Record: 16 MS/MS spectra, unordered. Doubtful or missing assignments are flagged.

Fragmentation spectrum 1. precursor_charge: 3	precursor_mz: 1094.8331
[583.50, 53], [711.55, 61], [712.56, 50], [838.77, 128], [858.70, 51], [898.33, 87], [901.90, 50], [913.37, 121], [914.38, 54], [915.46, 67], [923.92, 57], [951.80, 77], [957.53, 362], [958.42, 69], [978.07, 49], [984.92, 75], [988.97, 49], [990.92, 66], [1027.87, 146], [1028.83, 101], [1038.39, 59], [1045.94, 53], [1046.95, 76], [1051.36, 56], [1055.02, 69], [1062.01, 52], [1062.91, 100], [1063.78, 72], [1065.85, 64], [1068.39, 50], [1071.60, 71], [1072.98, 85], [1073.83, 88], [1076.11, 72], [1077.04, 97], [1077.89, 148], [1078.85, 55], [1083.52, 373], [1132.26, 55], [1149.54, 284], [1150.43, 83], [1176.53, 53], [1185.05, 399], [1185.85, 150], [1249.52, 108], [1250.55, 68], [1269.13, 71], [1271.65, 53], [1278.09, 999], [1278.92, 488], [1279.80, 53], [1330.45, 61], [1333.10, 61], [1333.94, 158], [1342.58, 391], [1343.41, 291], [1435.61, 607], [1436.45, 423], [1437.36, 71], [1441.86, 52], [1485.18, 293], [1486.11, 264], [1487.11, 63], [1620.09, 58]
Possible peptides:
- QWVWEGEANENDYSVYEETDPDKLIPR 0.90
Elemental formula: C146H208N36O51
Monoisotopic mass: 3281.4789 Da
Bond coverage: 8 of 26
Peak annotations: y7 at 838.77; b7-NH3 at 898.33; y15++ at 913.37; b7 at 915.46; y24+++ at 957.53; y17++ at 1027.87; y20++ at 1185.05; y21++ at 1249.52; b21++ at 1271.65; y23++ at 1342.58; y24++ at 1435.61

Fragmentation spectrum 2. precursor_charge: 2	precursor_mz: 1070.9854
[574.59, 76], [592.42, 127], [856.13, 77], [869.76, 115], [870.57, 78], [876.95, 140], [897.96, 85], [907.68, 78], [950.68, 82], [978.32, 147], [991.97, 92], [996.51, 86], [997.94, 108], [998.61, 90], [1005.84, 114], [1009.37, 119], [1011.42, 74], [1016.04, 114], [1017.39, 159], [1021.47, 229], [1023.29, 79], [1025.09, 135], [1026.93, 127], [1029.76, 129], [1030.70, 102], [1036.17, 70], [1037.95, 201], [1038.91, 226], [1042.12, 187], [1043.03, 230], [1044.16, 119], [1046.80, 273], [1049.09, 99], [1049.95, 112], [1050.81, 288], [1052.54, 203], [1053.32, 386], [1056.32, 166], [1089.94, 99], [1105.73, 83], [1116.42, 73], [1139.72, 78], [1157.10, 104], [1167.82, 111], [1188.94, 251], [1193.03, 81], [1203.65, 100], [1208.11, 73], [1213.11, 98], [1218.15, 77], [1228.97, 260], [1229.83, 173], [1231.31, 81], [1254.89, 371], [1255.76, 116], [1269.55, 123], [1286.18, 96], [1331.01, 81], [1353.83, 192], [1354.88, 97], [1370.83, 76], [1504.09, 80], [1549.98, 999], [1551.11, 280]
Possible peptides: not identified

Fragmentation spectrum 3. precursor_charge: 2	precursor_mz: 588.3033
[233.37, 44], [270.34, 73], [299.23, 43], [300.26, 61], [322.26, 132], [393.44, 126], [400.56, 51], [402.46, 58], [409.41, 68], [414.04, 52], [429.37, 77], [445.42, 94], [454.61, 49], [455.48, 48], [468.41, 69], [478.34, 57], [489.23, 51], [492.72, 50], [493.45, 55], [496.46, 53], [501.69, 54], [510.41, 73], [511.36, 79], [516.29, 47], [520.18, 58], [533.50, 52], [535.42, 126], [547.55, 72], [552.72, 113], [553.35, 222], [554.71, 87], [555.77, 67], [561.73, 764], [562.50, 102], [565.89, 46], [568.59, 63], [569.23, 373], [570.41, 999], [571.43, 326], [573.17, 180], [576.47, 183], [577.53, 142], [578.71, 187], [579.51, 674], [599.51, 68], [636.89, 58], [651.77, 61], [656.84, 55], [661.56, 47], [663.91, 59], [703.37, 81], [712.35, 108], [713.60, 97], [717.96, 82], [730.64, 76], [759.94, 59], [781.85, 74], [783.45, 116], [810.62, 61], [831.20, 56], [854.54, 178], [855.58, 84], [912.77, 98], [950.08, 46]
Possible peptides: unknown

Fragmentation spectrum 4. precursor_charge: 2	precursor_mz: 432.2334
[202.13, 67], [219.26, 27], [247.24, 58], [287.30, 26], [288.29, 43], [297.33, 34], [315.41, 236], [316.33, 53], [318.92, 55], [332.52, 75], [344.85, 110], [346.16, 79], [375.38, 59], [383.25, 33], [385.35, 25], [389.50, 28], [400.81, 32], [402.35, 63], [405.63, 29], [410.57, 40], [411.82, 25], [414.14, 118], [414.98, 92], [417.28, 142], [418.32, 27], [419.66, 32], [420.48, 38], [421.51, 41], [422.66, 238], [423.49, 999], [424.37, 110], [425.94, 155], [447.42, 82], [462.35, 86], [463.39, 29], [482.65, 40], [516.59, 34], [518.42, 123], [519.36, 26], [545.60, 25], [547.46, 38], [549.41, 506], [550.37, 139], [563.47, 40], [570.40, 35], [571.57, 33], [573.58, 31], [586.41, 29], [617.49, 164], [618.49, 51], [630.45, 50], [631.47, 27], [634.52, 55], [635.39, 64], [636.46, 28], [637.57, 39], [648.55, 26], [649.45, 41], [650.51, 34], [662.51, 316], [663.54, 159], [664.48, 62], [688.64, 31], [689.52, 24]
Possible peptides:
- ISNSSSLR 0.80
- anything else 0.20
Peak annotations: a3 at 287.30; y2 at 288.29; b3-H2O at 297.33; b3 at 315.41; y3 at 375.38; b4-NH3 at 385.35; b4 at 402.35; prec-H2O++ at 423.49; y4 at 462.35; y4 M+1 at 463.39; y5 at 549.41; y5 M+1 at 550.37

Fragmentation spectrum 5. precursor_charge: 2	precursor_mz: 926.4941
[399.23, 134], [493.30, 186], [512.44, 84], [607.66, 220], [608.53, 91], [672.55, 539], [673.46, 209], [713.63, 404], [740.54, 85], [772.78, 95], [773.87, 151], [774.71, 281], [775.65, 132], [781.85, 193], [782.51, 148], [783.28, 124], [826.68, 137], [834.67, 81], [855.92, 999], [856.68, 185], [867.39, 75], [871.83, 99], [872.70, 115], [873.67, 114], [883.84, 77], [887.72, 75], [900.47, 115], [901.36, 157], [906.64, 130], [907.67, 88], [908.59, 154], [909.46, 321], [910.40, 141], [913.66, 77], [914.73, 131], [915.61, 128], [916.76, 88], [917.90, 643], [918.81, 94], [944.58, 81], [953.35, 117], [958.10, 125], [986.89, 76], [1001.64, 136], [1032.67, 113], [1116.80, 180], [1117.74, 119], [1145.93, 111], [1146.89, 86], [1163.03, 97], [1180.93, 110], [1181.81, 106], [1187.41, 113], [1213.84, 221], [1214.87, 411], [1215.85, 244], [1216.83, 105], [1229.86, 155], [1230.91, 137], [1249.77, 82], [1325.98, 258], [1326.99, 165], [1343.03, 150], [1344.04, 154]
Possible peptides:
- QGPNILLDDTLPSQVNK 0.60
- anything else 0.40
Peak annotations: b5-NH3 at 493.30; y6 at 672.55; y6 M+1 at 673.46; prec-H2O++ at 917.90; y9 at 1001.64; y10 at 1116.80; y10 M+1 at 1117.74; b11 at 1180.93; y11 at 1229.86; y11 M+1 at 1230.91; y12 at 1343.03; y12 M+1 at 1344.04

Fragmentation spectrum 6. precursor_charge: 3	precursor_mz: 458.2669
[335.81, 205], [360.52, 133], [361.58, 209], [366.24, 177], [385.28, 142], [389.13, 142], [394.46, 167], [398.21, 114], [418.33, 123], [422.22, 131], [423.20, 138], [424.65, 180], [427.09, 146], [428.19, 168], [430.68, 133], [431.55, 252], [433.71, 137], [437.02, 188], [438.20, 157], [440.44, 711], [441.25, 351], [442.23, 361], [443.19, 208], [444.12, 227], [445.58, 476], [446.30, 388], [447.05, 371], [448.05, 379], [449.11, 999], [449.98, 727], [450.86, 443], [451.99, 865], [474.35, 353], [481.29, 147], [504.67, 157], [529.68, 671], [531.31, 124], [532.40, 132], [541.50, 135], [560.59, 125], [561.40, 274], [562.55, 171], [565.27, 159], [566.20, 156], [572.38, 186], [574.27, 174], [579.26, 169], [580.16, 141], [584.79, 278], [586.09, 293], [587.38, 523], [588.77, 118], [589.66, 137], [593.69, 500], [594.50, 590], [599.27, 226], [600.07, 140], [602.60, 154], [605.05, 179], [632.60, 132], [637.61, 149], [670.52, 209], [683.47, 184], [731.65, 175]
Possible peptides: none found

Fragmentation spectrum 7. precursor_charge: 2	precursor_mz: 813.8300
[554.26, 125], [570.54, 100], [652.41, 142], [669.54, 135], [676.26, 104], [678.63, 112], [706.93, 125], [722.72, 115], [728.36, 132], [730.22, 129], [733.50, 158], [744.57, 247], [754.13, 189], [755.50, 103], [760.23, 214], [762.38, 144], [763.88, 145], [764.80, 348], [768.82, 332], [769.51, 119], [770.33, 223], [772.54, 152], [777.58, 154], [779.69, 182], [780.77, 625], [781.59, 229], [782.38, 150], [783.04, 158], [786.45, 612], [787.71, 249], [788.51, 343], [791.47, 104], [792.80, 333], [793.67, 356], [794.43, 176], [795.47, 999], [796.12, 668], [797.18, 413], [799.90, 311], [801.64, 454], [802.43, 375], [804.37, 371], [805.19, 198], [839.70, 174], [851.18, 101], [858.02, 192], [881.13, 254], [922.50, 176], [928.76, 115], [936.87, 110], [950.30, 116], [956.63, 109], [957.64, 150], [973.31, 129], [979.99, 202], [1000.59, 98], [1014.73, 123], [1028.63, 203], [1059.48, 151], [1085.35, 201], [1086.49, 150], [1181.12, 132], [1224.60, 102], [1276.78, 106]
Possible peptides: no reliable match

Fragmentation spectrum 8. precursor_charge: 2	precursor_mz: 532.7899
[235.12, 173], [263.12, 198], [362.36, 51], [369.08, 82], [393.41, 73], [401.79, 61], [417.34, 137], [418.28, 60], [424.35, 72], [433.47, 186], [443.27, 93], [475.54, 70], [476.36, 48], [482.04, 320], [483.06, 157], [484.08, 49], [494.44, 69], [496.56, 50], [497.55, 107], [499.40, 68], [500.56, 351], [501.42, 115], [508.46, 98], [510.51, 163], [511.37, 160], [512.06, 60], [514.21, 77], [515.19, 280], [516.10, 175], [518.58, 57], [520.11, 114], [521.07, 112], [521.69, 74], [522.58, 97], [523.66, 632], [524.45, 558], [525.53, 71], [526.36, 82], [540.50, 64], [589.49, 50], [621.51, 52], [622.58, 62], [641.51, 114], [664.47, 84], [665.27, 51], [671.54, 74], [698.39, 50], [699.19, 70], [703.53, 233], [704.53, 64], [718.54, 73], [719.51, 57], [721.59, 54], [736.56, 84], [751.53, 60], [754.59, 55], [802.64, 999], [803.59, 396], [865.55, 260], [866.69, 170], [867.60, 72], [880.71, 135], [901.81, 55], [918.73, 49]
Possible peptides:
- YVVLDDGRK 0.30
- anything else 0.70
Peak annotations: a2 at 235.12; b2 at 263.12; b3 at 362.36; prec-H2O++ at 523.66; y6 at 703.53; y6 M+1 at 704.53; y7 at 802.64; y7 M+1 at 803.59; b8 at 918.73

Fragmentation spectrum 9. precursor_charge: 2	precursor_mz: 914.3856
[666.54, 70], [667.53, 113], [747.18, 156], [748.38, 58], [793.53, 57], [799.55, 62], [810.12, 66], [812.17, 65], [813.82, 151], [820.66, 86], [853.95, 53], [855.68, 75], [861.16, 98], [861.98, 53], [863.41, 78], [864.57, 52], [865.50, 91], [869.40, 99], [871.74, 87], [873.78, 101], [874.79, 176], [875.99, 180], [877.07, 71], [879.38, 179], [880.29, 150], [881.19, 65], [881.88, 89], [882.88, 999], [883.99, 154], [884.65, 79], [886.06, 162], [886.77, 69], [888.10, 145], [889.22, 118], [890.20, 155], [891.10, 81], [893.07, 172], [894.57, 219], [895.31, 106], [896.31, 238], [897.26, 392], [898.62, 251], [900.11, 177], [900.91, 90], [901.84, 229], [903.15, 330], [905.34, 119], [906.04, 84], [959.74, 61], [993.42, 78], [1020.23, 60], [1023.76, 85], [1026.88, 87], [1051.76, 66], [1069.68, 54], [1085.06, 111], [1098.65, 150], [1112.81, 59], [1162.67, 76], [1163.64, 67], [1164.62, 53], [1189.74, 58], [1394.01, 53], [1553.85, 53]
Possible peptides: no peptide assigned

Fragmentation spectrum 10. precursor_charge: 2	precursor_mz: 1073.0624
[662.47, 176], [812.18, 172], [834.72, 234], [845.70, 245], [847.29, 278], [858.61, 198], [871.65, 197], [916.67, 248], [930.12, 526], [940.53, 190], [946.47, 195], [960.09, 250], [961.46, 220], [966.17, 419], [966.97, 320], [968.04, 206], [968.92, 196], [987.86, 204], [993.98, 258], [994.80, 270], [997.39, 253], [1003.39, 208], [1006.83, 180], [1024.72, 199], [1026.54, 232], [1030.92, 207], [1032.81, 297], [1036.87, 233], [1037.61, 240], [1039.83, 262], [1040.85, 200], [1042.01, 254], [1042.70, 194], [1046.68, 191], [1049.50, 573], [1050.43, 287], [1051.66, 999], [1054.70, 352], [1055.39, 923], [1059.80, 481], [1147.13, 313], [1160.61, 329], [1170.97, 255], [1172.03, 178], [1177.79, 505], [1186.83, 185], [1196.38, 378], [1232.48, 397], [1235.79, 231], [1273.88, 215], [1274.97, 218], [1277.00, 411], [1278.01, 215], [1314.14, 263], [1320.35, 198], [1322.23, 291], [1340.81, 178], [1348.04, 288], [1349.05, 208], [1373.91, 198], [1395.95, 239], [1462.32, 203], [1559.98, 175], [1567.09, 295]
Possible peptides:
- TAGGLVDALAVESLWDTAVTR 0.35
- anything else 0.65
Peak annotations: y6 at 662.47; y17++ at 930.12; y10 at 1177.79; y11 at 1277.00; y11 M+1 at 1278.01; y12 at 1348.04; y12 M+1 at 1349.05

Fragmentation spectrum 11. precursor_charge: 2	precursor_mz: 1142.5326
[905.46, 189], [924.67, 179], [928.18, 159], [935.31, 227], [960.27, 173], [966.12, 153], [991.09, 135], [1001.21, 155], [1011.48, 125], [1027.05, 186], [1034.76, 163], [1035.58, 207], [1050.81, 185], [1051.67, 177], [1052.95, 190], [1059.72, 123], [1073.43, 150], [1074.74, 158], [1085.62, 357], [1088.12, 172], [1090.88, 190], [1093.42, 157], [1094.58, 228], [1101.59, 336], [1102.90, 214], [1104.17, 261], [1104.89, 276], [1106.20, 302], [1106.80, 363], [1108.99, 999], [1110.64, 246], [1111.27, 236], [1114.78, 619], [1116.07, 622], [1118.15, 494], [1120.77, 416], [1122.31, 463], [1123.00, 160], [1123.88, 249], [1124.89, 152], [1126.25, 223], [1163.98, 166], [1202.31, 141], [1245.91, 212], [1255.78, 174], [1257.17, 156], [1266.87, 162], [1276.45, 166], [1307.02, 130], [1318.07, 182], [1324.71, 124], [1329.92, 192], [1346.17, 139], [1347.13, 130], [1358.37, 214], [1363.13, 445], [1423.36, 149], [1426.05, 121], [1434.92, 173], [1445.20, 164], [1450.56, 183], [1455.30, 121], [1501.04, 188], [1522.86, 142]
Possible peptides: no reliable match

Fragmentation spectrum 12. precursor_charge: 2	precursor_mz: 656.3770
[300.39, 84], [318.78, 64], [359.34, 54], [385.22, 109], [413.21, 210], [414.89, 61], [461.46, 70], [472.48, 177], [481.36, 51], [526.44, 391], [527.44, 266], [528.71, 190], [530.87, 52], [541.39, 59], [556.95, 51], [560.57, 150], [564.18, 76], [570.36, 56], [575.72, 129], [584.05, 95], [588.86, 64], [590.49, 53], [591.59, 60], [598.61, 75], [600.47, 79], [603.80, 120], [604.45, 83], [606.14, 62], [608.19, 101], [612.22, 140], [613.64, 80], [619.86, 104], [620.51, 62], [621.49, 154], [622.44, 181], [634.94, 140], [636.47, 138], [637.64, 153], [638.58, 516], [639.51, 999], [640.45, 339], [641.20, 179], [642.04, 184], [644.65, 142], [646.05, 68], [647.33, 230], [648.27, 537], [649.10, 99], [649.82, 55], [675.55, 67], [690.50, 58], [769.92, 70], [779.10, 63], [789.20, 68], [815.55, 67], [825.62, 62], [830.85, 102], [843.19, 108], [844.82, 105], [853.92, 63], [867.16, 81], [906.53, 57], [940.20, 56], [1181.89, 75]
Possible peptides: unassigned

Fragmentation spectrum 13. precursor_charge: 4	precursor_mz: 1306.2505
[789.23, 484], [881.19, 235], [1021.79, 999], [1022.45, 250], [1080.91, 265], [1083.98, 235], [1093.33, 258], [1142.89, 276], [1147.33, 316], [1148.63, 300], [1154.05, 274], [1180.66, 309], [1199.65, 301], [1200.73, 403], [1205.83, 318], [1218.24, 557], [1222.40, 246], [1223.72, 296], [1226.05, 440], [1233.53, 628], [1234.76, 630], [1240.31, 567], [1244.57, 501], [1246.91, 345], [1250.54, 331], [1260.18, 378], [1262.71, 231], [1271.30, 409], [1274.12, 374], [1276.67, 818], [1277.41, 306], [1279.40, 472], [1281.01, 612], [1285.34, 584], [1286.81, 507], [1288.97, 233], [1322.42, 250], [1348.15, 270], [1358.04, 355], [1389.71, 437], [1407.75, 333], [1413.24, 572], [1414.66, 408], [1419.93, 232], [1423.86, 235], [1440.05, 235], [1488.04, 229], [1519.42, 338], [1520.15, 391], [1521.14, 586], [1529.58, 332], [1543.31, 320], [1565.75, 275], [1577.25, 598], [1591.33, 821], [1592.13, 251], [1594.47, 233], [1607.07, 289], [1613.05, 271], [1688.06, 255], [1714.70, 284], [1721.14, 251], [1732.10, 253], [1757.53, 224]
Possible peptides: unidentified

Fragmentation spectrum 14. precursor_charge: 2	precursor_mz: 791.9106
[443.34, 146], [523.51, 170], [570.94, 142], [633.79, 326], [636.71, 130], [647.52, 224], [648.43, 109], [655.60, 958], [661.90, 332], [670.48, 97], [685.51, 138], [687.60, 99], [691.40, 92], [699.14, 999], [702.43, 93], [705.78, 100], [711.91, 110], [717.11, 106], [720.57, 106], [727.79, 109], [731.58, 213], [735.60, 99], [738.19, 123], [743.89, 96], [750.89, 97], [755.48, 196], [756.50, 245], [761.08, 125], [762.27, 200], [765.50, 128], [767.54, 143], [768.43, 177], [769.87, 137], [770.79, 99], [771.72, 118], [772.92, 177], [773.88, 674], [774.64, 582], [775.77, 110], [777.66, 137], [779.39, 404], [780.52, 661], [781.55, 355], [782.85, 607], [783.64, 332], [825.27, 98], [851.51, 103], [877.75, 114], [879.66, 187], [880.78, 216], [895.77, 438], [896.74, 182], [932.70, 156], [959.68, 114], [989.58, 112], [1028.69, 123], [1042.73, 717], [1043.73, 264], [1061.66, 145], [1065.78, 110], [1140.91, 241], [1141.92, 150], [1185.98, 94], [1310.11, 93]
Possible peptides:
- SVSPAVFPLDFFEK 0.45
- anything else 0.55
Peak annotations: y11++ at 655.60; y5 at 685.51; y12++ at 699.14; prec-H2O++ at 782.85; y7 at 895.77; y7 M+1 at 896.74; y8 at 1042.73; y8 M+1 at 1043.73

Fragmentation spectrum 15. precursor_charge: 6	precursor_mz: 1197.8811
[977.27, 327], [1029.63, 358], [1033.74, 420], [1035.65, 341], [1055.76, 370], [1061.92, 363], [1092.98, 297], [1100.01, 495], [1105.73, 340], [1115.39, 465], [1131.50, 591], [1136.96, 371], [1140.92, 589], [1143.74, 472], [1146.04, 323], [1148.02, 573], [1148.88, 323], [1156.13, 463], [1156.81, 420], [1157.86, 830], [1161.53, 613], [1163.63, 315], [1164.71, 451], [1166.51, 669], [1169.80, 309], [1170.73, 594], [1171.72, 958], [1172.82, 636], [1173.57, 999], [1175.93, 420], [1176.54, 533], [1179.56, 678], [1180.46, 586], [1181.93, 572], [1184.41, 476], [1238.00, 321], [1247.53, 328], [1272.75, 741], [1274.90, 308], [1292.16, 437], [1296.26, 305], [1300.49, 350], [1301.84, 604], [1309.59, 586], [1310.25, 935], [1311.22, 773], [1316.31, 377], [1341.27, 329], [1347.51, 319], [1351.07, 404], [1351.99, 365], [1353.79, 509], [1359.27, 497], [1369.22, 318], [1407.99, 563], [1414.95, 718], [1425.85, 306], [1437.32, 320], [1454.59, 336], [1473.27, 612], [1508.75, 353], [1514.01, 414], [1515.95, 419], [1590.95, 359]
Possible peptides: unassigned

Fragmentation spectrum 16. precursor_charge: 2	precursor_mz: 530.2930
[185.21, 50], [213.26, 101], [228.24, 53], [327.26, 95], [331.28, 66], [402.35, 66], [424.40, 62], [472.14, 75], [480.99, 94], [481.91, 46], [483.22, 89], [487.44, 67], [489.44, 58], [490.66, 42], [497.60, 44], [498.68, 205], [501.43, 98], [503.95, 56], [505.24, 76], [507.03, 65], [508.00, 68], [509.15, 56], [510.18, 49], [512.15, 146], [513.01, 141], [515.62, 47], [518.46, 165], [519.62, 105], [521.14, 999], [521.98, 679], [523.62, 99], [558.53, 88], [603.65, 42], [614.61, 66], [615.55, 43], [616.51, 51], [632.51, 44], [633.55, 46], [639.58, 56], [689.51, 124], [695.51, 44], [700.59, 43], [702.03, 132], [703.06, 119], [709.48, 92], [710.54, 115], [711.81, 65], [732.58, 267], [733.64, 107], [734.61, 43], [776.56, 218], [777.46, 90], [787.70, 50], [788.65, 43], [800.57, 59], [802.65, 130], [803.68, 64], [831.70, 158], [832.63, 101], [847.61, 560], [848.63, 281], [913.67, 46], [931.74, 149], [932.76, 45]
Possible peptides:
- VLASGNTIER 0.90
Elemental formula: C44H78N14O16
Monoisotopic mass: 1058.5720 Da
Bond coverage: 6 of 9
Peak annotations: a2 at 185.21; b2 at 213.26; y8++ at 424.40; y9++ at 480.99; y4-NH3 at 501.43; y4 at 518.46; prec-H2O++ at 521.14; y5 at 632.51; y6 at 689.51; y7 at 776.56; y7 M+1 at 777.46; y8 at 847.61; y8 M+1 at 848.63

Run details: Species: Selaginella moellendorffii. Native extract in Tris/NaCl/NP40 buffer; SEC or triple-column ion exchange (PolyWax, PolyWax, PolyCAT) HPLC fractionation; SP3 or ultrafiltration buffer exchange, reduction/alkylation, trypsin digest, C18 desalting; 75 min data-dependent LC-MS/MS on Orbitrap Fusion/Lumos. The peptides result from digestion with trypsin. Acquisition instrument: Orbitrap Fusion Lumos. The fragment scans are low resolution (about ±0.5 m/z).